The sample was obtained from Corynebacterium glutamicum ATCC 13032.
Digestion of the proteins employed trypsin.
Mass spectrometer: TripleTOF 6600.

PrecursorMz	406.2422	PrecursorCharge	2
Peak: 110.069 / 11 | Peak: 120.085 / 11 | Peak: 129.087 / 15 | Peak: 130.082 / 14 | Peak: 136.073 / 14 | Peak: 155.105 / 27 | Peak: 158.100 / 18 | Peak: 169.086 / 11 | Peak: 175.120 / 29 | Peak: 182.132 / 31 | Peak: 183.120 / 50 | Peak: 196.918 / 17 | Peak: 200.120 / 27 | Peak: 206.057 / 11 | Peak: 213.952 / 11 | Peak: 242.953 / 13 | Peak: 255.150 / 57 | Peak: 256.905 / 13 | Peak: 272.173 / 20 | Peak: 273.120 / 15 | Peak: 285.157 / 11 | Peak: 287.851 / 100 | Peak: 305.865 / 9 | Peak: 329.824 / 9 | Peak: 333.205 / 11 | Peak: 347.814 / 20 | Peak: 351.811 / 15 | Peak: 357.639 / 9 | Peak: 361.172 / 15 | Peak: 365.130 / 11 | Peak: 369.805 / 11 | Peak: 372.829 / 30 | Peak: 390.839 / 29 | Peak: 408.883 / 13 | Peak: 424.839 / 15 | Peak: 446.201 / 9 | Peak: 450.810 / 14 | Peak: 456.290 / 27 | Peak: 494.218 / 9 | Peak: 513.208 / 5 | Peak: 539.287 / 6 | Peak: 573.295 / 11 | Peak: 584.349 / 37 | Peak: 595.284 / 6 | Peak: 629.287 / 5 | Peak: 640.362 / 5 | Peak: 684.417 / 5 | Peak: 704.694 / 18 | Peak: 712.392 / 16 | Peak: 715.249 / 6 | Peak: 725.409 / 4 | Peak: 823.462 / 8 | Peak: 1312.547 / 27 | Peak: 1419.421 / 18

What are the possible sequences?
QVGAALPR
Estimated probability: 0.99
Close rivals: none found

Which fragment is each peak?
y1+ 175.120, y2+ 272.173, y4+ 456.290, y6+ 584.349, b3+ 285.157, y2-NH3+ 255.150

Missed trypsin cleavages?
There are none.

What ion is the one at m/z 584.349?
For m/z 584.349, the assignment is y6+: the last 6 residues (GAALPR), charge 1+.